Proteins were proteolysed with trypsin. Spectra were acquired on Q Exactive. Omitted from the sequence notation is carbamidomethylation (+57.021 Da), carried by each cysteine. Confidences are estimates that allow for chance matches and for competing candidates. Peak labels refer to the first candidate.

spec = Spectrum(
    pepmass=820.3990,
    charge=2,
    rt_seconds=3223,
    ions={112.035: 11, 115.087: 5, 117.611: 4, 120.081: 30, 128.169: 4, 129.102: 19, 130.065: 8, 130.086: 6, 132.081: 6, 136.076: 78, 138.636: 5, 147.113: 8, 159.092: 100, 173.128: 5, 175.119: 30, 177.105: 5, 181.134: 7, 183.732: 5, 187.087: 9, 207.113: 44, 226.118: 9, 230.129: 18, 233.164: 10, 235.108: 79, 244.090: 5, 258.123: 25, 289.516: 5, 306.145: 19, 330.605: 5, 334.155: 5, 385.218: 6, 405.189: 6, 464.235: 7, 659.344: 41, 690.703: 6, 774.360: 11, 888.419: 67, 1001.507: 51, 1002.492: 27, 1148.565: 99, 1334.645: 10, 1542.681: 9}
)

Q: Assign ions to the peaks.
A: 120.081 imm(F), 136.076 imm(Y), 159.092 imm(W), 175.119 y1, 207.113 a2, 230.129 AW-CO internal, 235.108 b2, 258.123 AW internal, 306.145 b3, 334.155 WF internal, 385.218 y3-NH3, 405.189 AWF internal, 659.344 y5, 774.360 y6, 888.419 y7, 1001.507 y8, 1148.565 y9, 1334.645 y10

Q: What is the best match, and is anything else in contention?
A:
#1 YAAWFINDQENIR, almost certain, 99%